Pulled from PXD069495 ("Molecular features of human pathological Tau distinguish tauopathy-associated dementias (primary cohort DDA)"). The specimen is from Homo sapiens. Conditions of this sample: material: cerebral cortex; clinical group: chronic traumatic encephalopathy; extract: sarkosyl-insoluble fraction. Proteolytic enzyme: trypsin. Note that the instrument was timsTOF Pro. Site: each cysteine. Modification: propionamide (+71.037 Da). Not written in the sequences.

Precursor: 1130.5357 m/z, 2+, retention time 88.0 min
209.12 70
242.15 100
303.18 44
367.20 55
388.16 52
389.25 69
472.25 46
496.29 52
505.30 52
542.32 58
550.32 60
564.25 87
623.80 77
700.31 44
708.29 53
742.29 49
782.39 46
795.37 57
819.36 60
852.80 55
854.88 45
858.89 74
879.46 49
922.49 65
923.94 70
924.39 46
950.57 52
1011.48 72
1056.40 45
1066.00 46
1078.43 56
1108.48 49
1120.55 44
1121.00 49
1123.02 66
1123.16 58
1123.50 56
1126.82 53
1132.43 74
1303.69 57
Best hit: LQVYCDMTTDGGGWIVFQR
Confidence in the match: low
Fragment assignments:
209.12 70 none
242.15 100 b2
303.18 44 y2
367.20 55 none
388.16 52 none
389.25 69 none
472.25 46 none
496.29 52 none
505.30 52 none
542.32 58 none
550.32 60 none
564.25 87 none
623.80 77 none
700.31 44 none
708.29 53 none
742.29 49 none
782.39 46 none
795.37 57 none
819.36 60 none
852.80 55 none
854.88 45 none
858.89 74 none
879.46 49 none
922.49 65 none
923.94 70 none
924.39 46 b7
950.57 52 none
1011.48 72 none
1056.40 45 none
1066.00 46 none
1078.43 56 none
1108.48 49 b9-H2O
1120.55 44 none
1121.00 49 none
1123.02 66 none
1123.16 58 none
1123.50 56 none
1126.82 53 none
1132.43 74 none
1303.69 57 none